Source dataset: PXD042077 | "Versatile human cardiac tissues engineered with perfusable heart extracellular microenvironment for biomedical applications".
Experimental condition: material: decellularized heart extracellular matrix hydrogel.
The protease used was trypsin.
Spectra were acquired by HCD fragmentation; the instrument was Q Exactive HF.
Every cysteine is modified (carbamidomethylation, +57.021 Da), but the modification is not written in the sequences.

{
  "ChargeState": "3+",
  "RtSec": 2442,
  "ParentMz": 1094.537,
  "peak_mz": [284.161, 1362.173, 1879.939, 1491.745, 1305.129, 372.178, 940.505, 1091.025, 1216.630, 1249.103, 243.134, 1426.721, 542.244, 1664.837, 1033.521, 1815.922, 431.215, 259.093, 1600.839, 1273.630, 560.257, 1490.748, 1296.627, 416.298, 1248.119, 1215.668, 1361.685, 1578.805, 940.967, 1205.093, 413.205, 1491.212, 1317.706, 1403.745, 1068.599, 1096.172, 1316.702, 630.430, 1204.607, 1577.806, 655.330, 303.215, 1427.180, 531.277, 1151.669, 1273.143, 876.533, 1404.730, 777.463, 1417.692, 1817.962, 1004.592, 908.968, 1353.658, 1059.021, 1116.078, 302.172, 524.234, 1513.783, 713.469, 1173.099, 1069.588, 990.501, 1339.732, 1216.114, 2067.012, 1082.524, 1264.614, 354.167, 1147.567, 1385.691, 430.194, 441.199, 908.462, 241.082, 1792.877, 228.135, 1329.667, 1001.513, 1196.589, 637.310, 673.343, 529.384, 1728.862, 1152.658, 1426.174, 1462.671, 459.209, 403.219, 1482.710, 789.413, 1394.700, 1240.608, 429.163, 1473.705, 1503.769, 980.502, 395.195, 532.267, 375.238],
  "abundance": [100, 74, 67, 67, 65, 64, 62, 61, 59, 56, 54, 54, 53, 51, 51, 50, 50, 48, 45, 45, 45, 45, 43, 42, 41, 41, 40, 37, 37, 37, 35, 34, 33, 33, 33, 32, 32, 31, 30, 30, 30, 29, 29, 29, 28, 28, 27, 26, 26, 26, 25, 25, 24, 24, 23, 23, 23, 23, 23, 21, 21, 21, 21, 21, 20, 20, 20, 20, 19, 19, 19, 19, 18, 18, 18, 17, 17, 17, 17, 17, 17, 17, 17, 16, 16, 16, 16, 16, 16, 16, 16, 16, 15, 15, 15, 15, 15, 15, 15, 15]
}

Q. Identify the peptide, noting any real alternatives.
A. TSIEELNSNIDSVSQSSSSTFQYM(+15.99)TLLKR
Estimated confidence: 0.99

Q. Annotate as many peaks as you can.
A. y2 at 303.22, y3 at 416.30, y4 at 529.38, y5 at 630.43, y6 at 777.46, y8 at 1068.60, y9 at 1215.67, y10 at 1316.70, y11 at 1403.75, y12 at 1490.75, y13 at 1577.81, y13(2+) at 789.41, y14 at 1664.84, y15 at 1792.88, y16 at 1879.94, y18(2+) at 1033.52, y19(2+) at 1091.03, y20(2+) at 1147.57, y21(2+) at 1204.61, y22(2+) at 1248.12, y23(2+) at 1305.13, y24(2+) at 1361.69, y25(2+) at 1426.17, b3 at 302.17, b4 at 431.22, b5 at 560.26, b6 at 673.34, y6-CH4SO at 713.47, y7-CH4SO at 876.53, y8-CH4SO at 1004.59, y14-CH4SO at 1600.84, y16-CH4SO at 1815.92, y18-CH4SO(2+) at 1001.51, y19-NH3(2+) at 1082.52, y22-CH4SO(2+) at 1216.11, y23-NH3(2+) at 1296.63, y25-NH3(2+) at 1417.69, b3-H2O at 284.16, b4-H2O at 413.21, b5-H2O at 542.24, b6-H2O at 655.33, a4 at 403.22, a5 at 532.27, int LN at 228.14, int EE-H2O at 241.08, int IE at 243.13, int EE at 259.09, int IEE-H2O at 354.17, int IEE at 372.18, int SNID at 430.19, int SIEE at 459.21, y10+i at 1317.71, y12+i at 1491.75, y13+i at 1578.81

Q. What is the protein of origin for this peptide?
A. Fibrinogen beta chain (A0A8D0Z5X4), residues 129 to 157 (shared; other genes: 8).

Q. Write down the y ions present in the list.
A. y2, y3, y4, y5, y6, y8, y9, y10, y11, y12, y13, y14, y15, y16, y18, y19, y20, y21, y22, y23, y24 and y25.